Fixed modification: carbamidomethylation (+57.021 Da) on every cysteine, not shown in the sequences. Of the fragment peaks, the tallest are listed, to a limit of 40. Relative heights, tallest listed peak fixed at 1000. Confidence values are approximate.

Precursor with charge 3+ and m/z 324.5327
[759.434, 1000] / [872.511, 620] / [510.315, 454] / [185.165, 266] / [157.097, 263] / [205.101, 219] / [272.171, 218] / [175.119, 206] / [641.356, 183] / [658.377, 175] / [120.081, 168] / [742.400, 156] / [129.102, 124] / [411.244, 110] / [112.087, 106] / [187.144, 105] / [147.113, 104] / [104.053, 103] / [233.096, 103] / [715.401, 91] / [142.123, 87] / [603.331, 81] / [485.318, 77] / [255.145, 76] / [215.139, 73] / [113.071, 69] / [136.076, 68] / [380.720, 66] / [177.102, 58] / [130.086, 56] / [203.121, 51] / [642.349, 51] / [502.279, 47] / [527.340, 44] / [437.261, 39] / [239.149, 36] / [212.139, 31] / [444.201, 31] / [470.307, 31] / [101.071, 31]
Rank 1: VLTMVRPR - 0.99
Elemental formula: C42H78N14O10S; Error: +1.7 ppm; Share of listed intensity explained: 72%; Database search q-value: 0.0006; Protein match: PF03932 family protein CutC (cutC, A0A0B7GXN4); Protein positions: 56-63; Order not fixed by the main ion series: V5-R6
Fragment ions: Imm-M 104.053; Imm-R-NH3 112.087; y(1) 175.119; a(2) 185.165; internal LT-CO 187.144; internal TM-CO 205.101; internal LT 215.139; internal TM 233.096; y(2)-NH3 255.145; y(2) 272.171; y(3)-NH3 411.244; y(4)-NH3 510.315; y(4) 527.340; y(5)-NH3 641.356; y(5) 658.377; y(6)-NH3 742.400; y(6) 759.434; y(7) 872.511

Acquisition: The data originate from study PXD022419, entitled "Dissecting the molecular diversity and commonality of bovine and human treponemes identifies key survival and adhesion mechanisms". The sample: material: cell pellet. Protein digestion was performed with trypsin. Tandem mass spectra were obtained on Q Exactive.